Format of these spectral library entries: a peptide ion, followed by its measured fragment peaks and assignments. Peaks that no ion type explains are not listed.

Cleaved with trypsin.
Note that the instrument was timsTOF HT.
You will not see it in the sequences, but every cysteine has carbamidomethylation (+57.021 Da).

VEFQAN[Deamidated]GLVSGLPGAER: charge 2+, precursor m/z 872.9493
304.159 / 5 [y2]
347.172 / 4 [int(FQA)]
432.228 / 4 [y4]
476.216 / 11 [int(EFQA)]
476.250 / 4 [a4]
504.249 / 16 [b4]
529.273 / 100 [y5]
557.272 / 8 [b5-H2O]
558.259 / 4 [b5-NH3]
575.287 / 24 [b5]
642.363 / 6 [y6]
685.358 / 13 [y14^2+]
690.312 / 5 [b6]
699.379 / 15 [y7]
758.890 / 19 [y15^2+]
786.413 / 57 [y8]
842.408 / 3 [b8-H2O]
860.414 / 20 [b8]
885.478 / 30 [y9]
959.489 / 9 [b9]
998.562 / 8 [y10]
1046.515 / 7 [b10]
1055.594 / 6 [y11]
1170.609 / 16 [y12]
1171.607 / 20 [y12 M+1]
1216.624 / 9 [b12]
1241.658 / 21 [y13]
1351.687 / 13 [y14-H2O]
1498.762 / 11 [y15-H2O]
1645.823 / 12 [y16]
ID confidence: secure, 99%

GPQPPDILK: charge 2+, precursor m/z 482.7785
226.119 / 2 [int(PQ)]
283.142 / 5 [b3]
341.710 / 3 [y6^2+]
373.285 / 1 [y3]
380.192 / 2 [b4]
396.730 / 2 [y7-H2O^2+]
454.263 / 3 [y8^2+]
488.310 / 3 [y4]
536.310 / 5 [int(PPDIL)]
585.360 / 10 [y5]
664.402 / 3 [y6-H2O]
682.414 / 100 [y6]
792.464 / 4 [y7-H2O]
793.444 / 15 [y7-NH3]
810.472 / 7 [y7]
907.534 / 5 [y8]
ID confidence: secure, 99%

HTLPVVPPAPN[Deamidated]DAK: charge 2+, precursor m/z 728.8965
239.114 / 3 [b2]
333.174 / 1 [y3]
334.191 / 2 [b3-H2O]
352.197 / 10 [b3]
399.153 / 1 [int(APN[Deamidated]D)]
448.206 / 1 [y4]
478.227 / 1 [int(PPAPN[Deamidated])]
527.236 / 1 [y5-H2O]
545.256 / 9 [y5]
548.327 / 1 [b5]
553.298 / 2 [y11^2+]
593.261 / 2 [int(PPAPN[Deamidated]D)]
609.836 / 1 [y12^2+]
629.371 / 5 [b6-H2O]
647.389 / 17 [b6]
713.345 / 1 [y7]
810.399 / 26 [y8]
909.470 / 2 [y9]
912.536 / 2 [b9]
1105.596 / 3 [y11]
1106.594 / 4 [b11-H2O]
1218.668 / 2 [y12]
1456.783 / 100 [p]
ID confidence: secure, 98%

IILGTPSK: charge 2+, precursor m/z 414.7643
234.145 / 2 [y2]
313.186 / 3 [y3-H2O]
331.197 / 24 [y3]
432.243 / 5 [y4]
471.256 / 9 [y5-H2O]
489.267 / 20 [y5]
584.340 / 14 [y6-H2O]
602.351 / 100 [y6]
697.424 / 5 [y7-H2O]
715.436 / 24 [y7]
ID confidence: secure, 99%

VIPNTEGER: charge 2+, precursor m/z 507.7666
361.189 / 3 [y3]
490.220 / 5 [y4]
591.271 / 9 [y5]
705.318 / 17 [y6]
802.370 / 100 [y7]
ID confidence: secure, 99%